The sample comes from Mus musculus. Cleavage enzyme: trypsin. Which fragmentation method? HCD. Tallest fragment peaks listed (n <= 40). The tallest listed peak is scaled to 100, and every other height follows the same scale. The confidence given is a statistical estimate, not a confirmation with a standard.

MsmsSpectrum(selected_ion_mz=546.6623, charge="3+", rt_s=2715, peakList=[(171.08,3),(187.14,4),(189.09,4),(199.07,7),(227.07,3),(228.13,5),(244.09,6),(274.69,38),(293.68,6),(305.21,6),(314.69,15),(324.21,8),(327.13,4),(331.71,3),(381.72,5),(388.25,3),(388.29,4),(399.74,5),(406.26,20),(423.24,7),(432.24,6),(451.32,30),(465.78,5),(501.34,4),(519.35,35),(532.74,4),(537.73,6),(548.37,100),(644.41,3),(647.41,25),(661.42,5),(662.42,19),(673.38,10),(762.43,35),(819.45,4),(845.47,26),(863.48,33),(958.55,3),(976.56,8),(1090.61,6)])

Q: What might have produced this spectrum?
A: [TMTpro]-TIQDTLNPK[TMTpro]
Assignment confidence: probable, 85%
Next best: [TMTpro]-TLQDTLNPK[TMTpro] (unlikely, 15%)
Leucine and isoleucine cannot be told apart here.

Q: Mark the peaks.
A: y2 548.37; y2++ 274.69; b4 762.43; b2 519.35; b5 863.48; y1 451.32; b5-H2O 845.47; b3 647.41; b1 406.26; y3 662.42; b6 976.56; cleaved tag 305.21; internal QD 244.09; b7 1090.61; internal LN 228.13; b2-H2O 501.34; y3-H2O 644.41; y4++ 388.25; y3++ 331.71; b6-H2O 958.55